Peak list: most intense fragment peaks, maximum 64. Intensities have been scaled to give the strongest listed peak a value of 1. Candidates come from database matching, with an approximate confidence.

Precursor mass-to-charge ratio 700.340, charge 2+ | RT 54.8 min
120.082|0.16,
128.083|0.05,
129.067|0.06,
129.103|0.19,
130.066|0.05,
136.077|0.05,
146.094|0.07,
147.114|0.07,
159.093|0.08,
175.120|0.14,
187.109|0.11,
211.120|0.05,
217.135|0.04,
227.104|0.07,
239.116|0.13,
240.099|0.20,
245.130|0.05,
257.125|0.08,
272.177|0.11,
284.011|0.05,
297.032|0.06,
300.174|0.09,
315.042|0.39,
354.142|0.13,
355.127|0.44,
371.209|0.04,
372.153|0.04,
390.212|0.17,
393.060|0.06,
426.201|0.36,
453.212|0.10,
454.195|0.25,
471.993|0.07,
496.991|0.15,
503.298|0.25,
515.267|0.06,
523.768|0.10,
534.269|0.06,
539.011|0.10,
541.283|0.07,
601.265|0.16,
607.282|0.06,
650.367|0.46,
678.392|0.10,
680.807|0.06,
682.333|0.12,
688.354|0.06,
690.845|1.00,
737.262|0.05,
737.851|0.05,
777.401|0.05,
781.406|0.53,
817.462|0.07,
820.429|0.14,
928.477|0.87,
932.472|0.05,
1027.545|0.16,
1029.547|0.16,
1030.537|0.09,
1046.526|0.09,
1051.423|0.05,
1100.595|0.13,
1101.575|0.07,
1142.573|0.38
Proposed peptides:
* QQDVFMFLTNR selected as M+1 | 0.90
Molecular formula: C62H95N17O18S; Explained intensity: 58%; Backbone bonds with an ion: 8 of 10; Source protein: Procollagen-lysine,2-oxoglutarate 5-dioxygenase 1 (PLOD1, Q02809); Residues: 489-499; Taxon: Homo sapiens
Explained peaks:
ion	m/z
y1	175.120
y3	390.212
y4	503.298
y5	650.367
y6	781.406
y7	928.477
y8	1027.545
y9	1142.573
b2	257.125
b3	372.153
b2-H2O	239.116
b2-NH3	240.099
b3-H2O	354.142
b3-NH3	355.127
b4-H2O	453.212
b4-NH3	454.195
b5-NH3	601.265
precursor-H2O++	690.845
immonium F	120.082

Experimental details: Organism(s): Homo sapiens. For digestion, trypsin was used. The data were collected using HCD fragmentation.